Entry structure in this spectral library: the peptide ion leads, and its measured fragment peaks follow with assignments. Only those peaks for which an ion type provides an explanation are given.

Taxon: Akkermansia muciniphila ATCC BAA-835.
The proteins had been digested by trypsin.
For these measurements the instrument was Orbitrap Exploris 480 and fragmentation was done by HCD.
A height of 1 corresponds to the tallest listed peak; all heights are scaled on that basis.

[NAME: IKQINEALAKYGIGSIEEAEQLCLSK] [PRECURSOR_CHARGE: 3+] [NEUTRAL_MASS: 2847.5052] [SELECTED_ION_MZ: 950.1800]
129.102   1.00 (y_1-18), 234.145   0.14 (y_2), 242.186   0.27 (b_2),
347.229   0.08 (y_3), 370.245   0.31 (b_3), 450.239   0.16 (y_4),
483.329   0.10 (b_4), 563.323   0.09 (y_5), 665.380   0.08 (b_12^2+),
691.383   0.10 (y_6), 721.922   0.08 (b_13^2+), 726.413   0.07 (b_6),
797.451   0.10 (b_7), 820.424   0.12 (y_7), 891.462   0.17 (y_8),
910.537   0.12 (b_8), 912.483   0.13 (y_25^3+), 934.478   0.10 (y_17^2+),
944.177   0.09 (prec-18^3+), 969.996   0.10 (y_18^2+), 981.574   0.17 (b_9),
1020.506   0.18 (y_9), 1026.540   0.07 (y_19^2+), 1062.067   0.09 (y_20^2+),
1126.589   0.07 (y_21^2+), 1149.547   0.34 (y_10), 1183.604   0.24 (y_22^2+),
1240.146   0.21 (y_23^2+), 1262.632   0.12 (y_11), 1295.669   0.15 (y_24-17^2+),
1304.177   0.27 (y_24^2+), 1349.666   0.10 (y_12), 1406.688   0.31 (y_13),
1576.791   0.12 (y_15)
Estimated confidence: 0.99